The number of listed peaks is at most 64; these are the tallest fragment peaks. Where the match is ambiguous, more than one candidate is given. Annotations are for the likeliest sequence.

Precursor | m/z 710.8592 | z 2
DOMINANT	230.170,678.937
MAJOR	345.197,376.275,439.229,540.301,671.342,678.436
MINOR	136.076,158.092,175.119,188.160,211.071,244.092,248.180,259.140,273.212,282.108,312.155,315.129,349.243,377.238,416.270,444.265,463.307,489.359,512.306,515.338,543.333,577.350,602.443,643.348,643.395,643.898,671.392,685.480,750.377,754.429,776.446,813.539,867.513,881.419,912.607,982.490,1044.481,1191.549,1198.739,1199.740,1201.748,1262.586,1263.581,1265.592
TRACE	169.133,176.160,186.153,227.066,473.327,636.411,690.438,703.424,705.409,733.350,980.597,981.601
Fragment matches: 230.170 is intact tag, 439.229 is y3, 671.342 is b3, 540.301 is b2, 175.119 is y1, 377.238 is b1, 982.490 is b6, 750.377 is y6, 312.155 is internal PVD, 136.076 is Y immonium, 349.243 is a1, 1044.481 is y8, 512.306 is a2, 259.140 is y2-NH3, 881.419 is y7, 643.348 is a3, 158.092 is y1-NH3, 733.350 is y6-NH3
Assignment: (tmt)-FYMPVDYTR (secure)
Modified residues: a TMT 6/10/11-plex tag on the N-terminus; Chemical formula: C64[13C]4H98N13[15N]O17S; Monoisotopic mass: 1419.7060 Da; Matched intensity: 38%; Bonds covered: 5 of 8; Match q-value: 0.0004; Neutral mass: 1419.704 Da

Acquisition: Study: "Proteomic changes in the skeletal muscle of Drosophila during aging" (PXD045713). The sample was prepared from Drosophila melanogaster. Recorded for this sample: run type: fraction series; strain: w1118; material: thorax (skeletal muscle), male; mixed conditions: age 1 week and 8 weeks; fraction: 8. Protein cleavage by trypsin. Measured on Orbitrap Fusion (HCD).